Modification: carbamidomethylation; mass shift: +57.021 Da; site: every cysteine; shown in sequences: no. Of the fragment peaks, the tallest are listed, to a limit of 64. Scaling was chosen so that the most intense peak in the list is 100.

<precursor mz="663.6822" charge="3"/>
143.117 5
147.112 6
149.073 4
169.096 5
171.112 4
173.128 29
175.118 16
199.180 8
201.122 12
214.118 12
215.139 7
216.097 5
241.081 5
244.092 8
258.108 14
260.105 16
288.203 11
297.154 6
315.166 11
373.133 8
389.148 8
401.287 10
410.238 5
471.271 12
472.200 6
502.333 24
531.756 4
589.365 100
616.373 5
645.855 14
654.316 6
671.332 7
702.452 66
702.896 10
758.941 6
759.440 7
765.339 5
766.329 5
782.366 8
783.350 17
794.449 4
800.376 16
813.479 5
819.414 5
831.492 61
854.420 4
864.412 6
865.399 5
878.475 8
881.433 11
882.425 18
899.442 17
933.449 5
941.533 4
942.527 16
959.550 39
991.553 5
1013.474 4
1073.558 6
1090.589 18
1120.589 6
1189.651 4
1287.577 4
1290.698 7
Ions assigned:
ion	m/z
y1 +R	175.12
y2 +L	288.20
y3 +I	401.29
y4 +T	502.33
y5 +S	589.37
y6 +I	702.45
y7 +E	831.49
y8 +Q	959.55
y9 +M	1090.59
y10 +V	1189.65
b2 +VN	214.12
b3 +T	315.17
b6 +LNE	671.33
b7 +E	800.38
b8 +V	899.44
b11 +MQE	1287.58
y7-H2O	813.48
y8-H2O	941.53
y8-NH3	942.53
y8-H2O++	471.27
y9-NH3	1073.56
b3-H2O	297.15
b4-H2O	410.24
b7-H2O	782.37
b7-NH3	783.35
b8-H2O	881.43
b8-NH3	882.43
internal-IS-CO	173.13
internal-IS	201.12
internal-TL	215.14
internal-NT	216.10
internal-NE	244.09
internal-QE	258.11
internal-MQ	260.11
internal-NEE	373.13
internal-MQE	389.15
internal-NEEV	472.20
Assignment: VNTLNEEVMQEISTILR (prob. 0.99)
Formula: C84H145N23O30S; Precursor error: -0.0 ppm; Share of listed intensity explained: 80%; Cleavages seen: 13 of 16; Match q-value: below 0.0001; Protein: Trifunctional enzyme subunit alpha, mitochondrial (A0A7M7GF85); Location: 62-78; Precursor neutral mass: 1988.025 Da; Order not shown by the fragments: V1-N2, L4-E6

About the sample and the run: Sample origin: Nasonia vitripennis. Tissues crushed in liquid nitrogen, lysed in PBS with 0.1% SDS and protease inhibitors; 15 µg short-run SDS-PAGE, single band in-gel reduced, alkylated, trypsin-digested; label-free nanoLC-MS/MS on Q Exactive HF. Proteins were cut into peptides with trypsin. Run on Q Exactive HF.